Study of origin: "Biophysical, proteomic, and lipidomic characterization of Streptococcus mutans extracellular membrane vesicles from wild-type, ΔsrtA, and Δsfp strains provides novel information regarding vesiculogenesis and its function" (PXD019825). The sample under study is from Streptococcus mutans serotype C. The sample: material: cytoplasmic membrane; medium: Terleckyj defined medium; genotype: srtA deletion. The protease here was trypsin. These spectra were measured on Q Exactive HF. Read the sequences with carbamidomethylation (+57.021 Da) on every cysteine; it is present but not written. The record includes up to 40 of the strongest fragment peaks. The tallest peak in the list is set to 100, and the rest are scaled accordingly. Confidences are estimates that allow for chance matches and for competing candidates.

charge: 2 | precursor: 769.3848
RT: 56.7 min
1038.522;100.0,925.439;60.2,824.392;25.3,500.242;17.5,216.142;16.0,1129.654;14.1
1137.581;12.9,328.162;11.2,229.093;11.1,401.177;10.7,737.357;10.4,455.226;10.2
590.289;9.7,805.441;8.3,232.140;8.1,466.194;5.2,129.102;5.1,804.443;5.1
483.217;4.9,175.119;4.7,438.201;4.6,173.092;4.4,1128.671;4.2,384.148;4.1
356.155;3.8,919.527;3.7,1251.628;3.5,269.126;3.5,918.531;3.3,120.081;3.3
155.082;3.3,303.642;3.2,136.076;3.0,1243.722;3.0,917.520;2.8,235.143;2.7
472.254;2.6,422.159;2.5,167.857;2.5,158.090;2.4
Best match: ATNNVITSFTQEGR - almost certain, 99%
Modifications: none | Theoretical neutral mass: 1536.7532 Da | Precursor mass error: +1.2 ppm | Share of listed intensity explained: 75% | Cleavages seen: 10 of 13 | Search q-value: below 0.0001 | Taxon: Streptococcus mutans | Order not shown by the fragments: A1-T2, T10-E12
Explained peaks: {"175.12": "y1 +R", "232.14": "y2 +G", "590.29": "y5 +TQE", "737.36": "y6 +F", "824.39": "y7 +S", "925.44": "y8 +T", "1038.52": "y9 +I", "1137.58": "y10 +V", "1251.63": "y11 +N", "173.09": "b2 +AT", "401.18": "b4 +NN", "500.24": "b5 +V", "158.09": "y1-NH3", "155.08": "b2-H2O", "269.13": "b3-H2O", "384.15": "b4-NH3", "483.22": "b5-NH3", "472.25": "a5", "229.09": "internal NN", "328.16": "internal NNV", "120.08": "Imm-F"}